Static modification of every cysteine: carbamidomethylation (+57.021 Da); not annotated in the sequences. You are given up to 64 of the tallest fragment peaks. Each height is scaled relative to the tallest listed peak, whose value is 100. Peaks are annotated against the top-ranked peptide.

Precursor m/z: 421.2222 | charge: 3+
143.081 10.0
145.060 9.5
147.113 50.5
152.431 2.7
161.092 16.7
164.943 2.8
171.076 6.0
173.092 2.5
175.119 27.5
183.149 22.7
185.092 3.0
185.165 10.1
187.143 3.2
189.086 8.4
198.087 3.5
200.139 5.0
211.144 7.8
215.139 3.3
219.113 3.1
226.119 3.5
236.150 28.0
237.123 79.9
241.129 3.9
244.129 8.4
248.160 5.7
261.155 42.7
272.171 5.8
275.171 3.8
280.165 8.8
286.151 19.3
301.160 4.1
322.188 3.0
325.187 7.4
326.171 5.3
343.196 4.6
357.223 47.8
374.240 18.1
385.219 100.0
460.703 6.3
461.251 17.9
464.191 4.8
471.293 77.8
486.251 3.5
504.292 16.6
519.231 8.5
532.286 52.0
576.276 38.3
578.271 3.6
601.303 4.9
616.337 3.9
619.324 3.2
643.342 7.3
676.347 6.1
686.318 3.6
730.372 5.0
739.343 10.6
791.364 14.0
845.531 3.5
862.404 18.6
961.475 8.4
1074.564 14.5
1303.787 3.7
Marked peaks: {"147.113": "y1 +K", "261.155": "y2 +N", "374.240": "y3 +I", "471.293": "y4 +P", "236.150": "y4++", "643.342": "y6 +GD", "730.372": "y7 +S", "286.151": "b2 +RE", "385.219": "b3 +V", "532.286": "b4 +F", "619.324": "b5 +S", "676.347": "b6 +G", "791.364": "b7 +D", "244.129": "y2-NH3", "601.303": "b5-H2O", "301.160": "b5-H2O++", "357.223": "a3", "504.292": "a4", "145.060": "int(SG)", "183.149": "int(PI-CO)", "211.144": "int(PI)", "325.187": "int(PIN)", "326.171": "int(DPI)"}
What it could be:
* REVFSGDPINK (99%)
PTMs: none
Elemental formula: C55H88N16O18
Monoisotopic mass: 1260.6463 Da
Error: -1.2 ppm
Matched intensity: 60%
Backbone bonds with an ion: 9 of 10
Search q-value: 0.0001
Taxon: Caenorhabditis elegans
Order not fixed by the main ion series: R1-E2

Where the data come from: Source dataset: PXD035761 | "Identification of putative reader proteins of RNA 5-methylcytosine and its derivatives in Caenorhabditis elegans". In terms of species, the sample is from Caenorhabditis elegans. Sample conditions: material: whole worm lysate, RNA bait pulldown; time: gravid adult; medium: NGM plates with E. coli HB101. Digestion of the proteins employed trypsin. Spectrometer: Q Exactive. Note that fragments of known charge are reported as if singly charged.